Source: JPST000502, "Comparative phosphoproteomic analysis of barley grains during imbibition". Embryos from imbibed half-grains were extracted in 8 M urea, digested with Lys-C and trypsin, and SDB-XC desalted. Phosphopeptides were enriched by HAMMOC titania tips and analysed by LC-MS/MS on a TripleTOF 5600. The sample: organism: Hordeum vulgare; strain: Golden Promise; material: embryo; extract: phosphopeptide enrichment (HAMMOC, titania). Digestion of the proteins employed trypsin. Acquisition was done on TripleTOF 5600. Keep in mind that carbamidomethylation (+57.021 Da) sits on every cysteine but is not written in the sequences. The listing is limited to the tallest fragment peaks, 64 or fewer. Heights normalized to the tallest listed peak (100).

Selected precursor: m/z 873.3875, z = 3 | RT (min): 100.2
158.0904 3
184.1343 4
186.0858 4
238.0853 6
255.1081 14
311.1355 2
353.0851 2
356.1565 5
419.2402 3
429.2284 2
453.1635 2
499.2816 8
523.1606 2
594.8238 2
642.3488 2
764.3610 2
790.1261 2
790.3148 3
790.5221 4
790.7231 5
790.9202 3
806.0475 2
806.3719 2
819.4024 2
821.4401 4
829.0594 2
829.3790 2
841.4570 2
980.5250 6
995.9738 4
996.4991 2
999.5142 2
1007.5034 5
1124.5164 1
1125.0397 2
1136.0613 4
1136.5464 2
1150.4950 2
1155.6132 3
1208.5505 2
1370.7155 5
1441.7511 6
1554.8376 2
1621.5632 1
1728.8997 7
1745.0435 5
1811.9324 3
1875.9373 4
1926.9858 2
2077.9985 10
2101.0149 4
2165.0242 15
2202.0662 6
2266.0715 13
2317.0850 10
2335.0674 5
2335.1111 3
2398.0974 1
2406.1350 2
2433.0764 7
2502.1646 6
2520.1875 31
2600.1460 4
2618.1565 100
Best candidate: NAS(ph)TSSDM(ox)SSLASQGTPSNSAPLRR
Match confidence: 0.95
Lower-ranked matches: n/a
Theoretical neutral mass: 2617.1439 Da
Error: -1.2 ppm
Bonds covered: 13 of 24
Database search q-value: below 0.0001
Neutral mass: 2617.141 Da
Interpreted peaks: 158.0904 a2, 186.0858 b2, 255.1081 b3-H3PO4, 353.0851 b3, 356.1565 b4-H3PO4, 499.2816 y9²⁺, 523.1606 b5-H2O, 642.3488 y12²⁺, 821.4401 y16²⁺, 980.5250 y9-NH3, 1155.6132 y11, 1370.7155 y13, 1441.7511 y14, 1554.8376 y15, 1728.8997 y17, 1811.9324 y18-CH4SO, 1875.9373 y18, 2077.9985 y20, 2165.0242 y21, 2202.0662 y22-CH4SO, 2266.0715 y22, 2335.1111 y23-H3PO4, 2406.1350 y24-H3PO4, 2433.0764 y23, 2618.1565 p